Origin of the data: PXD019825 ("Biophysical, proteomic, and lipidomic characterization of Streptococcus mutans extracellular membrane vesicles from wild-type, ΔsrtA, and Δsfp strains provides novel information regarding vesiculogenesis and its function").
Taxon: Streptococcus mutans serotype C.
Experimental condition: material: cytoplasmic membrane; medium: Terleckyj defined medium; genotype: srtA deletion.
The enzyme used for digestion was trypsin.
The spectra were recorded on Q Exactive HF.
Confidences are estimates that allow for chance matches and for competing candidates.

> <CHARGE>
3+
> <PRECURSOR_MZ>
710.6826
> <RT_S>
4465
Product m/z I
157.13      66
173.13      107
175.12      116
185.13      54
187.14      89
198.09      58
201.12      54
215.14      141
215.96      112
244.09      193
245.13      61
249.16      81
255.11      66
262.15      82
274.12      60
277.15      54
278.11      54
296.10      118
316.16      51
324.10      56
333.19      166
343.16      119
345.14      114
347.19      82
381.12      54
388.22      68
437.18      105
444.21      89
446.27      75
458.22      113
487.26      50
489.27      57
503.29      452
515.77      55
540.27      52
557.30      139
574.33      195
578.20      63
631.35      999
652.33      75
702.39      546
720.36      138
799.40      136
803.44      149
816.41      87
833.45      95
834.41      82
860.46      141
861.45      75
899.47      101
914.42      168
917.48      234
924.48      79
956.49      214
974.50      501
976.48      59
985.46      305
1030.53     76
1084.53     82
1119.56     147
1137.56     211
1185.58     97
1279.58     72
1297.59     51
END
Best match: LTDQVYLC[+57.0215]YGGGTAGAGIASR - confident
Mods: carbamidomethylation on C8 | Molecular formula: C91H144N26O31S | Error: +2.3 ppm | Share of listed intensity explained: 77% | Bonds covered: 18 of 20 | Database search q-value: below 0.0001 | Protein match: Malolactic enzyme (IGS65_008360, A0AAX1K1Q5) | Protein's organism: Streptococcus mutans
Fragment matches: 175.12 y1; 262.15 y2; 333.19 y3; 446.27 y4; 503.29 y5; 574.33 y6; 631.35 y7; 702.39 y8; 803.44 y9; 860.46 y10; 917.48 y11; 974.50 y12; 1137.56 y13; 1297.59 y14; 215.14 b2; 458.22 b4; 557.30 b5; 720.36 b6; 833.45 b7; 245.13 y2-NH3; 316.16 y3-NH3; 899.47 y11-H2O; 956.49 y12-H2O; 1119.56 y13-H2O; 1279.58 y14-H2O; 540.27 b5-NH3; 816.41 b7-NH3; 187.14 a2; 157.13 int(IA-CO); 185.13 int(IA); 244.09 int(DQ); 249.16 int(YL-CO); 274.12 int(LC[+57.0215]); 277.15 int(YL); 278.11 int(YGG); 296.10 int(C[+57.0215]Y-CO); 324.10 int(C[+57.0215]Y); 343.16 int(DQV); 345.14 int(TDQ); 381.12 int(C[+57.0215]YG); 437.18 int(YLC[+57.0215]); 444.21 int(TDQV)